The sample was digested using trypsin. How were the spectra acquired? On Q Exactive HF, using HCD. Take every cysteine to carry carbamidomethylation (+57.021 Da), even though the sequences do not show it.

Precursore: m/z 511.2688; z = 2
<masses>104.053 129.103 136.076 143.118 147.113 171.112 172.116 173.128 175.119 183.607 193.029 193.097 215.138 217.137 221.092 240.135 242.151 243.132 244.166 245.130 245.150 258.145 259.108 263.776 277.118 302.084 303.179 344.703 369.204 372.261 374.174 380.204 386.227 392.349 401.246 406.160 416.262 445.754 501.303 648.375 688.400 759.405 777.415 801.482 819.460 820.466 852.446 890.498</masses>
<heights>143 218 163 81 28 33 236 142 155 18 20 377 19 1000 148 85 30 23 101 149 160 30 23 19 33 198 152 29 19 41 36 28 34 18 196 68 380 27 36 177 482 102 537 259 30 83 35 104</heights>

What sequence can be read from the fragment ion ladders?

With m/z 511.2688 and charge 2+, the precursor has a neutral mass of 1020.523 Da.

y ladder (C-terminus first), start = water + proton (19.018):
y1 147.113: +128.095 = K
y2 244.166: +97.053 = P
y3 372.261: +128.095 = K
y4 501.303: +129.042 = E
y5 648.375: +147.072 = F
y6 777.415: +129.040 = E
y7 890.498: +113.083 = L/I
Difference between MH+ and the last y ion: 131.03 = M

b ions, from the N-terminus, starting at a proton (1.007):
b2 245.130: +244.123 = a gap consistent with F + P, or L/I + M
b3 374.174: +129.044 = E

For the matched peptide, MIEFEKPK, the calculated mass is 1020.531 Da. The mass differences alone cannot distinguish L from I.

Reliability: 0.90
Marked peaks: 104.053 [imm M], 129.103 [y1-H2O], 147.113 [y1], 217.137 [a2], 242.151 [y4-H2O^2], 244.166 [y2], 245.130 [b2], 372.261 [y3], 374.174 [b3], 380.204 [y6-H2O^2], 406.160 [int(EFE)], 445.754 [y7^2], 501.303 [y4], 648.375 [y5], 759.405 [y6-H2O], 777.415 [y6], 890.498 [y7]